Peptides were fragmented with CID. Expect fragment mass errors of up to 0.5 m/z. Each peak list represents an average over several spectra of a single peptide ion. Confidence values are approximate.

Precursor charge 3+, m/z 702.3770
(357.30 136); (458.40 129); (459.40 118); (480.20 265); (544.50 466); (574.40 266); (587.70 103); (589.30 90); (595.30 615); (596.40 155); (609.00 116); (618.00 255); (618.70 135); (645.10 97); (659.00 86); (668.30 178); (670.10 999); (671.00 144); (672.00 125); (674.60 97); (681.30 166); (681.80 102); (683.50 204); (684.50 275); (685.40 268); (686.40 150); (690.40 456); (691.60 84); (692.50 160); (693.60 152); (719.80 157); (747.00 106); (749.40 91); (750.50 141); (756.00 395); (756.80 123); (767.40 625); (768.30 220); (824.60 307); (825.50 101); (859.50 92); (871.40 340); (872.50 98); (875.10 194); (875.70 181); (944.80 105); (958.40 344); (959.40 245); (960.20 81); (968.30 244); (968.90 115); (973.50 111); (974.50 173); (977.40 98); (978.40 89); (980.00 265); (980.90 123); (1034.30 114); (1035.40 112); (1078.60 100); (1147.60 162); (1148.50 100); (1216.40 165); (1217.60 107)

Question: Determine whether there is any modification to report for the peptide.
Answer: No, none.

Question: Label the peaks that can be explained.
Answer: 480.20 y4; 595.30 y5; 871.40 y7; 958.40 y8; 670.10 y12 2+; 824.60 y15 2+; 875.10 y16 2+; 968.30 y18 2+; 668.30 b7; 767.40 b8; 1147.60 b12; 574.40 b12 2+; 618.00 b13 2+; 756.00 b15 2+; 980.00 b19 2+; 749.40 b8-H2O; 609.00 b13-H2O 2+; 690.40 b14-H2O 2+; 747.00 b15-H2O 2+; 596.40 y5 isotope; 768.30 b8 isotope; 872.50 y7 isotope; 959.40 y8 isotope; 1148.50 b12 isotope

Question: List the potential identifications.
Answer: GIGETPIVPLGISYLDDFAK
Estimated probability: 99%
Not ruled out: none

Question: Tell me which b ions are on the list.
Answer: b7, b8, b12, b13, b15 and b19.

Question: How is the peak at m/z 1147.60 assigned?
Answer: The peak at m/z 1147.60 comes from b12, that is, the first 12 residues (GIGETPIVPLGI), charge 1+.

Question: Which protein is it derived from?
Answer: Solute carrier organic anion transporter family member 1B2 (Slco1b2, Q9QZX8), residues 179 to 198.